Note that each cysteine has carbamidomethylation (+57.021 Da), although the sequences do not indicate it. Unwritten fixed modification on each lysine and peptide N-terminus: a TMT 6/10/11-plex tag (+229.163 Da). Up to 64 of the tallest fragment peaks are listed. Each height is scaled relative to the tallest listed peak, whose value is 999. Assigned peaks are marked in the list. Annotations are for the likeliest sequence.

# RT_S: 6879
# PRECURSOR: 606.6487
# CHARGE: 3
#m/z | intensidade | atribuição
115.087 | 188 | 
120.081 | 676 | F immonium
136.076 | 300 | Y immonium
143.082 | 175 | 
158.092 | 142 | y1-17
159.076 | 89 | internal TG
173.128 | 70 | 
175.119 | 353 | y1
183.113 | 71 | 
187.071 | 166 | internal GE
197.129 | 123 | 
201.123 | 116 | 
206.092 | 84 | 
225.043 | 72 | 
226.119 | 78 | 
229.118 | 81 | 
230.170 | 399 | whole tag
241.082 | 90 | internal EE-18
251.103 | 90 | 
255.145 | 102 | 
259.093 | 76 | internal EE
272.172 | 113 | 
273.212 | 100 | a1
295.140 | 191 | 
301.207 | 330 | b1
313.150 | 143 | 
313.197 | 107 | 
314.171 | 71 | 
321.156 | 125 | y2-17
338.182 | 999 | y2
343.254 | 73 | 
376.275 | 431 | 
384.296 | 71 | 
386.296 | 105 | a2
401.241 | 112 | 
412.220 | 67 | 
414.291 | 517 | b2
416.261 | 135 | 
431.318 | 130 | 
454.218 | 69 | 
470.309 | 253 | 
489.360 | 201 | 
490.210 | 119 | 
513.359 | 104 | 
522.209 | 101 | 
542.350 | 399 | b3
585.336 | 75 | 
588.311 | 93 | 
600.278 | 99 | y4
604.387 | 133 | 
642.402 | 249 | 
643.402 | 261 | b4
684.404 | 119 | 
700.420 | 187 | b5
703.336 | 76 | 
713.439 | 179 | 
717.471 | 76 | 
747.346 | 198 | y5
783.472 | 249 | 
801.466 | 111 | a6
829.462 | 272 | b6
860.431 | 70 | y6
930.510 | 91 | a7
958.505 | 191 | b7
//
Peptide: AIQTGEELFFDYR (very high)
Modified residues: only the fixed ones
Precursor error: +2.4 ppm
Matched intensity: 56%
Cleavages seen: 11 of 12
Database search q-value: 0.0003
Protein: Histone-lysine N-methyltransferase EZH2 (EZH2, Q15910)
Stretches of unproven order: F10-D11

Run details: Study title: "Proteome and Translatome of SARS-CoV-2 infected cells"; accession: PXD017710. Taxon: Homo sapiens. Experimental condition: run type: fraction series; material: cells; fraction: 3. The proteins underwent trypsin digestion. Fragmentation: HCD; instrument: Q Exactive HF.